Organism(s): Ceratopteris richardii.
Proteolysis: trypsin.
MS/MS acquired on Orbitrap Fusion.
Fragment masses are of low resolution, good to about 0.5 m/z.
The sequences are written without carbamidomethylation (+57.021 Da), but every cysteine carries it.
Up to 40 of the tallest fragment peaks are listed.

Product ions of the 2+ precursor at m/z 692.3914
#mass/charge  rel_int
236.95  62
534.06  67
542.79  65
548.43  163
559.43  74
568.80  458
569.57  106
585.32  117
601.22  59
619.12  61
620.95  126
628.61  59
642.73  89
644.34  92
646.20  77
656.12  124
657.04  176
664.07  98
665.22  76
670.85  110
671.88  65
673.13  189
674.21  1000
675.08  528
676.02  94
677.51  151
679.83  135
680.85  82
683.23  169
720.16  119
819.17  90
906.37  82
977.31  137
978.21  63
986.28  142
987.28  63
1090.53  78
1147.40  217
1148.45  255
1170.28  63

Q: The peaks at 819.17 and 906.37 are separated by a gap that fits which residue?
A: Gap of 87.20 observed, consistent with residue mass 87.03 for serine (S).

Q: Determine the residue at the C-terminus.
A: K, that is, lysine.

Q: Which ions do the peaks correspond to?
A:
- 720.16: y7
- 819.17: y8
- 906.37: y9
- 977.31: y10
- 1090.53: y11
- 1147.40: y12
- 642.73: y13^2+
- 236.95: b2
- 664.07: b7
- 619.12: b13^2+
- 646.20: b7-H2O
- 683.23: p-H2O^2+
- 978.21: y10 13C

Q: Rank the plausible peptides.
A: VHGLASVFAAGVQK (99%)

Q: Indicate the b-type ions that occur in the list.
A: b2, b7 and b13.